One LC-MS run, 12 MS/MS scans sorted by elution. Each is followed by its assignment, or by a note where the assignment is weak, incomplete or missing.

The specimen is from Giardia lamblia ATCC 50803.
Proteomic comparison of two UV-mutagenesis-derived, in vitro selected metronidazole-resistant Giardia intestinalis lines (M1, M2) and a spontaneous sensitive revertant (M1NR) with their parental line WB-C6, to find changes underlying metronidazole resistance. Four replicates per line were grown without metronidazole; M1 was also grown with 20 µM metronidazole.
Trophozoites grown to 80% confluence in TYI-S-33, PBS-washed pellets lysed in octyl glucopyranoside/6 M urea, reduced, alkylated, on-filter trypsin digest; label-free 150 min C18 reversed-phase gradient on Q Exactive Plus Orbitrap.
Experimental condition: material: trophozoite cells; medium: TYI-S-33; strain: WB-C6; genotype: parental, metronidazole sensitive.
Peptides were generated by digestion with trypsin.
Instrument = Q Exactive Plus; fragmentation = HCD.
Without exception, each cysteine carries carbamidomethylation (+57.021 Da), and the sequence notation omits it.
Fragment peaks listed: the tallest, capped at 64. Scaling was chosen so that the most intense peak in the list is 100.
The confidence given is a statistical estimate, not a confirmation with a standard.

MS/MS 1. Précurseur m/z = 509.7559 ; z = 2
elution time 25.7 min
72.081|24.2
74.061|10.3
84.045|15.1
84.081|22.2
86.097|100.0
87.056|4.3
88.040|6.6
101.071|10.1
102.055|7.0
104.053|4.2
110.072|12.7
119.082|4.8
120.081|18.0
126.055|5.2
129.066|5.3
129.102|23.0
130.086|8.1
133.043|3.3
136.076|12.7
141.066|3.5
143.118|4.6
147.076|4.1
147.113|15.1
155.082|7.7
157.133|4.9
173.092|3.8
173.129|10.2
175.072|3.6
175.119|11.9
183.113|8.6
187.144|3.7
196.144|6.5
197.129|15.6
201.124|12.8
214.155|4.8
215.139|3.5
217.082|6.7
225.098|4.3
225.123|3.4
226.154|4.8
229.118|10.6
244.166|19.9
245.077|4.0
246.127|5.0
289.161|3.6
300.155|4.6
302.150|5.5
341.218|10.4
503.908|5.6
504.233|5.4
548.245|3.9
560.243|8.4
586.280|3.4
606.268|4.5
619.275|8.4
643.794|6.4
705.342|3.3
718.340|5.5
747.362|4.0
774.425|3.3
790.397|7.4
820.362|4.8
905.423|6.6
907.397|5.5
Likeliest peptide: IDALEDQSK (35%) or DETALASSPK (25%)
Peak identities for the leading candidate: {"immonium E-H2O": 84.045, "immonium K-NH3": 84.081, "immonium L/I": 86.097, "immonium D": 88.040, "immonium Q": 101.071, "immonium E": 102.055, "y1-H2O+": 129.102, "y1-NH3+": 130.086, "y1+": 147.113, "a2+": 201.124, "b2+": 229.118, "b3+": 300.155, "y5+": 606.268, "y7+": 790.397, "y8+": 905.423}

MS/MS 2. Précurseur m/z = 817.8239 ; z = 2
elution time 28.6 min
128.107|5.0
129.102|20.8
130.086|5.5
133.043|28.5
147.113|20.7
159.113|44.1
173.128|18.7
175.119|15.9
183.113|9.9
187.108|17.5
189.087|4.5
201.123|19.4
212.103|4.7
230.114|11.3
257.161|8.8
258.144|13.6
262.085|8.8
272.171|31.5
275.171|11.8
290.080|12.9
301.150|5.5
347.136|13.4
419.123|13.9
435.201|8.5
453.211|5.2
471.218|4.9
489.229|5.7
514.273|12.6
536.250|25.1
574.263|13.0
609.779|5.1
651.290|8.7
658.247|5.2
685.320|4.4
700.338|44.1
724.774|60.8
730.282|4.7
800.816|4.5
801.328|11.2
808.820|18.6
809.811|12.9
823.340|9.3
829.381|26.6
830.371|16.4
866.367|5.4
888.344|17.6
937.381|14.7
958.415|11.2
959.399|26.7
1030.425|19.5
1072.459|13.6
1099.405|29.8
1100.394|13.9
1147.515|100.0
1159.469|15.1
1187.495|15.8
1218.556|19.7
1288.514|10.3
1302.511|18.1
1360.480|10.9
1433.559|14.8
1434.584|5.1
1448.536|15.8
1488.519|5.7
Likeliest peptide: SVCEEAASAGDTCQK with a sodium ion in place of a proton (+21.982 Da); the site is not settled (90%)
Peak identities: {"y1-H2O+": 129.102, "y1-NH3+": 130.086, "immonium C(cam)": 133.043, "y1+": 147.113, "a2+": 159.113, "b2+": 187.108, "AAS-H2O internal": 212.103, "AAS internal": 230.114, "y2-H2O+": 257.161, "y2-NH3+": 258.144, "y2+": 275.171, "AASA internal": 301.150, "b3+": 347.136, "CEE internal": 419.123, "y3+": 435.201, "y4+": 536.250, "b6-H2O+": 658.247, "y13++": 724.774, "y6+": 730.282, "y7+": 801.328, "parent-H2O++": 808.820, "y8+": 888.344, "y9+": 959.399, "y10+": 1030.425, "b11+": 1099.405, "y11+": 1159.469, "y12+": 1288.514, "b13+": 1360.480, "y13+": 1448.536, "b14+": 1488.519}

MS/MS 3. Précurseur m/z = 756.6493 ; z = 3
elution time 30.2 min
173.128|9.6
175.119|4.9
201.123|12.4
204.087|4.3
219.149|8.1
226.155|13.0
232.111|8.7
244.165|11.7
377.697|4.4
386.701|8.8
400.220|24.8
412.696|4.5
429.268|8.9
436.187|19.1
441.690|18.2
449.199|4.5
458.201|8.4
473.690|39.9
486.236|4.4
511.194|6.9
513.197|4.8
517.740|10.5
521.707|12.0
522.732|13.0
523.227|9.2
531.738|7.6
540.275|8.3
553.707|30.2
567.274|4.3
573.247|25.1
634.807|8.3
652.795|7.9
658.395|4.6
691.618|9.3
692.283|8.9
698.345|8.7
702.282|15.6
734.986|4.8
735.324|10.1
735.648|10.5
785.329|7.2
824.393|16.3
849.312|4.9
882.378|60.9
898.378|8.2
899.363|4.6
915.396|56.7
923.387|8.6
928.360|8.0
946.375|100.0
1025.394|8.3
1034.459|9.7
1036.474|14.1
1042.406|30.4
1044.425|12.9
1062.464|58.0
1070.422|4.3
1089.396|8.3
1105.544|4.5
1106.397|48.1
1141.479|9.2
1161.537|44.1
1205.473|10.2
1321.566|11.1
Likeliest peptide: KPNEAGTGCFVCPM[Oxidation]EHCEK picked at isotope +1 (99%)
Peak identities: {"b2+": 226.155, "y3+": 436.187, "y7-CH4SO++": 441.690, "b9-H2O++": 449.199, "b9++": 458.201, "y7++": 473.690, "PM[Oxidation]EH internal": 511.194, "y8-CH4SO++": 521.707, "b10-H2O++": 522.732, "b10-NH3++": 523.227, "b10++": 531.738, "b5+": 540.275, "y8++": 553.707, "y4+": 573.247, "b7+": 698.345, "y5+": 702.282, "parent-CH4SO+++": 734.986, "parent-CH4SO+++ isotope": 735.324, "y6+": 849.312, "y7-CH4SO+": 882.378, "b9-NH3+": 898.378, "b9+": 915.396, "y7-H2O+": 928.360, "y7+": 946.375, "y8-CH4SO+": 1042.406, "b10+": 1062.464, "y8+": 1106.397, "y9-CH4SO+": 1141.479, "b11+": 1161.537, "y9+": 1205.473, "b12+": 1321.566}

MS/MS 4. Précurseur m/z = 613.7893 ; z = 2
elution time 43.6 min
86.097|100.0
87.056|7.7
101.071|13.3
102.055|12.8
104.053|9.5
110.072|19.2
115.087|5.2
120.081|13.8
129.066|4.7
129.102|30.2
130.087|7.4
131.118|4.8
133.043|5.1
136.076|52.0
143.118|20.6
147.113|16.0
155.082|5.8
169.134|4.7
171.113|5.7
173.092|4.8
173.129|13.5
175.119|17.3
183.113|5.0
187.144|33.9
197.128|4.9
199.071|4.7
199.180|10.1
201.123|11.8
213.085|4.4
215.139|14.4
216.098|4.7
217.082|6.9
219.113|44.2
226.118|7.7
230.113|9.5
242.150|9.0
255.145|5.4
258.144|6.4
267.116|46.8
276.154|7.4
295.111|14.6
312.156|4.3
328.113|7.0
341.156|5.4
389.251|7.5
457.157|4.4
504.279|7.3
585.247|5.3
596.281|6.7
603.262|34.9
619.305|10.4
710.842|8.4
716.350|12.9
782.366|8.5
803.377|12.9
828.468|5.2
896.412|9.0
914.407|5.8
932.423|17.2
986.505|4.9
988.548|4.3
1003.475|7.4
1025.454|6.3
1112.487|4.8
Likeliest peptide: LSENYDDTLR picked at isotope +1 (99%)
Peak identities: {"immonium L/I": 86.097, "immonium N": 87.056, "immonium E": 102.055, "immonium Y": 136.076, "a2+": 173.129, "y1+": 175.119, "b2-H2O+": 183.113, "b2+": 201.123, "b3-H2O+": 312.156, "y3+": 389.251, "y4+": 504.279, "y5+": 619.305, "y6+": 782.366, "y7+": 896.412, "y8+": 1025.454, "y9+": 1112.487}

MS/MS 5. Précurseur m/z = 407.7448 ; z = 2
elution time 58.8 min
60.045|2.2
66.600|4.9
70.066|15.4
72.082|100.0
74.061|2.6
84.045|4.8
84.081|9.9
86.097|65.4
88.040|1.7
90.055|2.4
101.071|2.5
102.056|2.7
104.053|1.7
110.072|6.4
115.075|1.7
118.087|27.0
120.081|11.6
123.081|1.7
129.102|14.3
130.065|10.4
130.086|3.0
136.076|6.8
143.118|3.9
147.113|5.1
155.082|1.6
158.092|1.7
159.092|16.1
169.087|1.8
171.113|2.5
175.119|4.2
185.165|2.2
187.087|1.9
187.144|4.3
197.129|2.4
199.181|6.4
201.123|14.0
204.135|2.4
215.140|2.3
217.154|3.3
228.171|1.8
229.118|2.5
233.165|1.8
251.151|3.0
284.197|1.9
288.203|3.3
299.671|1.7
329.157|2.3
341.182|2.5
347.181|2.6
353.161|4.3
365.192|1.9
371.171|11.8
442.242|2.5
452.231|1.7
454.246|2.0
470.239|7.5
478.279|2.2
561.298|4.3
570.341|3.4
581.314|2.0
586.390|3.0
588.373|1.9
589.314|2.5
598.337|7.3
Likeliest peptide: not identified

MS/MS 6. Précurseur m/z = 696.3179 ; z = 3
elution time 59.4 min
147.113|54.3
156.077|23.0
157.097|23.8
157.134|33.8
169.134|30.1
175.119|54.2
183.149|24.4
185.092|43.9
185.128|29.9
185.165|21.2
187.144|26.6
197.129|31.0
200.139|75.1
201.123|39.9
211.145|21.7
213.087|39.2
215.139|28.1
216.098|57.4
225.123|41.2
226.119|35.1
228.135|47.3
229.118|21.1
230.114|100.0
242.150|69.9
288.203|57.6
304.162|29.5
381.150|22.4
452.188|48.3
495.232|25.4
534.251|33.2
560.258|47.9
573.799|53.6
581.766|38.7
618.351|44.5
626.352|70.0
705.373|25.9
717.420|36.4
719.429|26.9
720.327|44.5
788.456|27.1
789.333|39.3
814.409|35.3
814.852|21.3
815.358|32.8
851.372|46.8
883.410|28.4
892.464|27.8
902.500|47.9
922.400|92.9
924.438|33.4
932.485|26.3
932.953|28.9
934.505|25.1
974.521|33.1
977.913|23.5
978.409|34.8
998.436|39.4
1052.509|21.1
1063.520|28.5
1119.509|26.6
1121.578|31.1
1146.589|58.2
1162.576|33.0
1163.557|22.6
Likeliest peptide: LQSQSNDADKFMWTEER picked at isotope +2 (99%)
Peak identities: {"y1+": 175.119, "b2-NH3+": 225.123, "b2+": 242.150, "y2+": 304.162, "y4+": 534.251, "y5+": 720.327, "y13++": 814.852, "y13++ isotope": 815.358, "y6+": 851.372, "y15++": 922.400, "y16-NH3++": 977.913, "y16-NH3++ isotope": 978.409, "y7+": 998.436}

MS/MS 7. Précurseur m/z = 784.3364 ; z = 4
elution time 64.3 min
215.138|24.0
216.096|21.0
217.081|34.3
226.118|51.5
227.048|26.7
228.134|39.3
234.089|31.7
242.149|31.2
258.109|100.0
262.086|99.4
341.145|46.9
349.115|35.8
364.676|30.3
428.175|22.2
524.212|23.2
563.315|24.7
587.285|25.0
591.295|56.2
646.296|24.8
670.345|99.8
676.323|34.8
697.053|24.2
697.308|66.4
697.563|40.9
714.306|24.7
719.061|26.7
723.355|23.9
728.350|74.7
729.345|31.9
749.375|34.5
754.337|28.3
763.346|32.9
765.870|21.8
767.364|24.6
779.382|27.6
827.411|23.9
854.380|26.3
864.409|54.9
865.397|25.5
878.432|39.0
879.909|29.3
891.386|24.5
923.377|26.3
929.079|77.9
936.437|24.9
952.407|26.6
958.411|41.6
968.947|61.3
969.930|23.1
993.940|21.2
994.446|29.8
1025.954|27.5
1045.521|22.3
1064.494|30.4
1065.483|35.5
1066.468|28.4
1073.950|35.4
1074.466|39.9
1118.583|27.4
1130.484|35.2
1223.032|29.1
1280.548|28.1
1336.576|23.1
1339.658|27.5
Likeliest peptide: TCSPQDGQLCDECHLNYDLVHGACVGK picked at isotope +1 (90%)
Peak identities: {"a2+": 234.089, "b2+": 262.086, "PQD internal": 341.145, "b3+": 349.115, "y7++": 364.676, "SPQD internal": 428.175, "y6+": 591.295, "y24++++": 697.053, "y24++++ isotope": 697.308, "y24++++ 2nd isotope": 697.563, "y13++": 723.355, "y7+": 728.350, "y8+": 827.411, "y24+++": 929.079, "y16++": 936.437, "y17++": 993.940, "y17++ isotope": 994.446, "y18++": 1073.950, "y19++": 1130.484, "y21++": 1223.032, "y22++": 1280.548}

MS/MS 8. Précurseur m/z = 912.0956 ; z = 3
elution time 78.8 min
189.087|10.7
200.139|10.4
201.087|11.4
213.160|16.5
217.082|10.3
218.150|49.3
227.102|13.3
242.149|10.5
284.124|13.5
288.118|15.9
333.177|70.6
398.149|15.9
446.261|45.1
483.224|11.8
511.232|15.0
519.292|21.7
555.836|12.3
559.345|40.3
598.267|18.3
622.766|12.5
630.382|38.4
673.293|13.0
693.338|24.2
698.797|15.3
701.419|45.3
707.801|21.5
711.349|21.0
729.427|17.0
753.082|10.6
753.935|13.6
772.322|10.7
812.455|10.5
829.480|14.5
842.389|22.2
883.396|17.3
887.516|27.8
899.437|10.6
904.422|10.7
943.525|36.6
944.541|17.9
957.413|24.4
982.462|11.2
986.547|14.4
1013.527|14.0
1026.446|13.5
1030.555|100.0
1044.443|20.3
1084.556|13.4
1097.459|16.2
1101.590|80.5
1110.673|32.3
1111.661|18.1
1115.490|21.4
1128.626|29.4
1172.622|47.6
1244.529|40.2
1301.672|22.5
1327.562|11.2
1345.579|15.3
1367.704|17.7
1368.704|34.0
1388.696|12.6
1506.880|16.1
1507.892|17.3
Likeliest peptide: MEHLSIMDSAETSEAASNQAALLDAK picked at isotope +1 (99%)
Peak identities: {"TS internal": 189.087, "y2-H2O+": 200.139, "AE internal": 201.087, "SE internal": 217.082, "y2+": 218.150, "SAE internal": 288.118, "y3+": 333.177, "b3+": 398.149, "y4+": 446.261, "b4+": 511.232, "y5+": 559.345, "b5+": 598.267, "b11++": 622.766, "y6+": 630.382, "b12++": 673.293, "b6-H2O+": 693.338, "y7+": 701.419, "b13-H2O++": 707.801, "b6+": 711.349, "b14-H2O++": 772.322, "y8-NH3+": 812.455, "y8+": 829.480, "b7+": 842.389, "y9+": 943.525, "b8+": 957.413, "y10-NH3+": 1013.527, "b9-H2O+": 1026.446, "y10+": 1030.555, "b9+": 1044.443, "y11-NH3+": 1084.556, "y11+": 1101.590, "b10+": 1115.490, "y12+": 1172.622, "b11+": 1244.529, "y13+": 1301.672, "b12-H2O+": 1327.562, "b12+": 1345.579, "y14+": 1388.696}

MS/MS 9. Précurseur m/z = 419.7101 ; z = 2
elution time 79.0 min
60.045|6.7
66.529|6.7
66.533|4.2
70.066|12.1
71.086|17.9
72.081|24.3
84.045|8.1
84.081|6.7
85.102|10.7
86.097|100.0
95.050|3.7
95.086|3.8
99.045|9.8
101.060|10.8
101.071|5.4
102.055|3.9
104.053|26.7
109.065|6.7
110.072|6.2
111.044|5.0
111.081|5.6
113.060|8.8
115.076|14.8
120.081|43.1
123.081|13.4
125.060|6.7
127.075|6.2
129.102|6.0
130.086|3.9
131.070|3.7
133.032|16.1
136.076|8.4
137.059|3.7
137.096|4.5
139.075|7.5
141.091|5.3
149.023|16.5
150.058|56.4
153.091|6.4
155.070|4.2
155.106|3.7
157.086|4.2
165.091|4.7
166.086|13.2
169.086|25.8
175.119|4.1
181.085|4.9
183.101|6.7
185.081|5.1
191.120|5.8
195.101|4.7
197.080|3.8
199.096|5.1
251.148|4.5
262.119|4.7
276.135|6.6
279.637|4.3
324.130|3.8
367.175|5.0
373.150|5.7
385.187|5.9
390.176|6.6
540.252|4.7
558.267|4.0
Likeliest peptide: not identified

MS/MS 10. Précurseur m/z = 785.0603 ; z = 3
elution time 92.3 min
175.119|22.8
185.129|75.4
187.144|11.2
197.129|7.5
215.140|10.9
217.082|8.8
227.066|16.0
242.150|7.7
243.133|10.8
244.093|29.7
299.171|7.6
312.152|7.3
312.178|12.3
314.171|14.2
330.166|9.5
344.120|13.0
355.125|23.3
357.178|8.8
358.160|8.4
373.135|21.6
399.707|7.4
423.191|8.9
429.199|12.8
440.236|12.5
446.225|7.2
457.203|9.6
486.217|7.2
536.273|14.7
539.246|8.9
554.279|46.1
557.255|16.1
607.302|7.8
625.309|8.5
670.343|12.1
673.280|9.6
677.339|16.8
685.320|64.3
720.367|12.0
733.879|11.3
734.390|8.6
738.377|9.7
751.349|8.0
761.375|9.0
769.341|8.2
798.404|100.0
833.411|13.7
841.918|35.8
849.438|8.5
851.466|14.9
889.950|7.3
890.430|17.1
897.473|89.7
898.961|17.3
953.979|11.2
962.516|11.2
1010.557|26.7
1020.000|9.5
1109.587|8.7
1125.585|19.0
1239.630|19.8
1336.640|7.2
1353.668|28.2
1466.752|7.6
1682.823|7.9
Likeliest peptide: ALEDQIDTLNNDIVLMNQHR picked at isotope +1 (99%)
Peak identities: {"y1+": 175.119, "b2+": 185.129, "TL-CO internal": 187.144, "TL-H2O internal": 197.129, "TL internal": 215.140, "DT internal": 217.082, "QI internal": 242.150, "LE internal": 243.133, "DQ internal": 244.093, "y2+": 312.178, "b3+": 314.171, "IDT internal": 330.166, "NND internal": 344.120, "EDQ-H2O internal": 355.125, "DQI internal": 357.178, "LED internal": 358.160, "EDQ internal": 373.135, "y6++": 399.707, "b4+": 429.199, "y3+": 440.236, "LNND internal": 457.203, "LEDQ internal": 486.217, "y4-H2O+": 536.273, "b5-H2O+": 539.246, "y4+": 554.279, "b5+": 557.255, "b6+": 670.343, "y11++": 677.339, "y5+": 685.320, "y12++": 733.879, "y6+": 798.404, "y14-NH3++": 833.411, "y14++": 841.918, "y15-NH3++": 889.950, "y7+": 897.473, "y16-NH3++": 953.979, "y8+": 1010.557, "y17++": 1020.000, "y9+": 1125.585, "y10+": 1239.630, "y11-NH3+": 1336.640, "y11+": 1353.668, "y12+": 1466.752, "y14+": 1682.823}

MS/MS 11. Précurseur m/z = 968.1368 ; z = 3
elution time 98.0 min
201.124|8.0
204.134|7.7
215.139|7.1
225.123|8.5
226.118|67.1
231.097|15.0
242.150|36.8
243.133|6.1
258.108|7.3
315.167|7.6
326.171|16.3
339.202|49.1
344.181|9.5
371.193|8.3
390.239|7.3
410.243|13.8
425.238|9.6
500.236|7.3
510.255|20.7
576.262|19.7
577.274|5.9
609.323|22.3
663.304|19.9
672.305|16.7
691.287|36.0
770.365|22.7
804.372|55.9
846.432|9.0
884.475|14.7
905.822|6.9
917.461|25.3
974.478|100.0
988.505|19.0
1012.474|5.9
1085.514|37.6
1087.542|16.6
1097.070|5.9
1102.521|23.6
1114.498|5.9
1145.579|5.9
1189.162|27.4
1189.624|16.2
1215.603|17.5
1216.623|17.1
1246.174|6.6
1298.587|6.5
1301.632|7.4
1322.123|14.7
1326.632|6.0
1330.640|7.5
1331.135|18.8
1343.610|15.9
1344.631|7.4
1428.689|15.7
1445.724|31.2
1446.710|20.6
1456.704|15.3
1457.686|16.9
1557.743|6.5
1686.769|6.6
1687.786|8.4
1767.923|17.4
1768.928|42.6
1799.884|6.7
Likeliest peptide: LQEELDDRENTITELQGLLDDQEGK picked at isotope +1 (99%)
Peak identities: {"y2+": 204.134, "TI internal": 215.139, "b2-NH3+": 225.123, "TE internal": 231.097, "b2+": 242.150, "EL internal": 243.133, "QE internal": 258.108, "y3-H2O+": 315.167, "ITE-H2O internal": 326.171, "ITE internal": 344.181, "b3+": 371.193, "b4+": 500.236, "y5+": 576.262, "b11-H2O++": 663.304, "b11++": 672.305, "y6+": 691.287, "b13-H2O++": 770.365, "y7+": 804.372, "y8+": 917.461, "y9+": 974.478, "y10-NH3+": 1085.514, "y19++": 1087.542, "b19-H2O++": 1097.070, "y10+": 1102.521, "y11+": 1215.603, "y23-NH3++": 1322.123, "y12-H2O+": 1326.632, "y23++": 1330.640, "y23++ isotope": 1331.135, "b11+": 1343.610, "y13-NH3+": 1428.689, "y13+": 1445.724, "b12+": 1456.704, "b13+": 1557.743, "b14+": 1686.769, "b14+ isotope": 1687.786, "b15+": 1799.884}

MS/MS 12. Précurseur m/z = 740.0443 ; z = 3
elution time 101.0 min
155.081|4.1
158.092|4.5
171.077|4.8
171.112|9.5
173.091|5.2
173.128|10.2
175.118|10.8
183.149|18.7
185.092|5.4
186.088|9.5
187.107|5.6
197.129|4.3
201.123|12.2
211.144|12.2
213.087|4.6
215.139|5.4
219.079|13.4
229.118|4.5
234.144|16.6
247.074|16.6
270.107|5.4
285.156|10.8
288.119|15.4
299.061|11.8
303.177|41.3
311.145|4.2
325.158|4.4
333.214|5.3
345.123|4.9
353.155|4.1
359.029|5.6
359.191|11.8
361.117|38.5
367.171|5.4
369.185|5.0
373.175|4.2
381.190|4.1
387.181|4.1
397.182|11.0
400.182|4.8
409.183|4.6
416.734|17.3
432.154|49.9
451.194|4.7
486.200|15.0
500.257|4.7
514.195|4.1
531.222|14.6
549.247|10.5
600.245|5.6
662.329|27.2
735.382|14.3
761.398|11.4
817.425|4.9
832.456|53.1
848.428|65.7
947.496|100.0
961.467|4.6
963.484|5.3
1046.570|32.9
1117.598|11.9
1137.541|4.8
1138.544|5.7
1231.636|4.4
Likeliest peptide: GISDGILDGEPTMVPASMLVSK picked at isotope +1 (60%)
Peak identities: {"b2+": 171.112, "y4-NH3++": 215.139, "y2+": 234.144, "y3+": 333.214, "b4+": 373.175, "y8++": 416.734, "y8+": 832.456, "b12-H2O+": 1137.541, "b12-H2O+ isotope": 1138.544}